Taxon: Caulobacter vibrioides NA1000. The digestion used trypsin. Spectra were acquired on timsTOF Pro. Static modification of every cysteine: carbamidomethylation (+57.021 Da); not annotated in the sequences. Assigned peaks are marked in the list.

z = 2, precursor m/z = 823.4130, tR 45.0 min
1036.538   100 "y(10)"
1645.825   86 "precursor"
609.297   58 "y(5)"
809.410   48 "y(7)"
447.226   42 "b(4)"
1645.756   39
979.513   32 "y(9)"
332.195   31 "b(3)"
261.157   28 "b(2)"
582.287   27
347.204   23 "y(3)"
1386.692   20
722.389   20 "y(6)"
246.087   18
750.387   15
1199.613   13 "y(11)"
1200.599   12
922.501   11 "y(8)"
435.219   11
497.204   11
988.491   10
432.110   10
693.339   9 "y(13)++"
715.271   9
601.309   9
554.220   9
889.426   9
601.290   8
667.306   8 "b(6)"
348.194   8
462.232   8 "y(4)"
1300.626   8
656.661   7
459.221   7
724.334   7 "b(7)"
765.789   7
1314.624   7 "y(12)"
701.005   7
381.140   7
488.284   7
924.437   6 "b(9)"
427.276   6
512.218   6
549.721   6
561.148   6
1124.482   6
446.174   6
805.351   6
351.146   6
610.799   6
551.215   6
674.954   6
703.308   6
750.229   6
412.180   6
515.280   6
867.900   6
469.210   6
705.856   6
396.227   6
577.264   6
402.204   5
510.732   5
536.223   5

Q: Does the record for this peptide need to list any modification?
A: No, none.

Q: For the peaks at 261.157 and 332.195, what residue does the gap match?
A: The gap amounts to 71.038; the matching residue is alanine (A) at residue mass 71.037.

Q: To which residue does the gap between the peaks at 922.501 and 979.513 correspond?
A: The separation is 57.012, consistent with glycine (G) at residue mass 57.021.

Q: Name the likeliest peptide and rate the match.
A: FLADYGGLSLFDATR (99%)

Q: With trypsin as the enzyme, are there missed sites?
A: There are none.

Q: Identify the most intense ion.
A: m/z 1036.538 is due to y(10), that is, the last 10 residues (GGLSLFDATR), charge 1+.

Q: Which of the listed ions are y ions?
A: y3, y4, y5, y6, y7, y8, y9, y10, y11, y12 and y13.

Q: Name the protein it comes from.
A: Secreted protease sapA (sapA, A0A0H3C6K3), residues 551 to 565.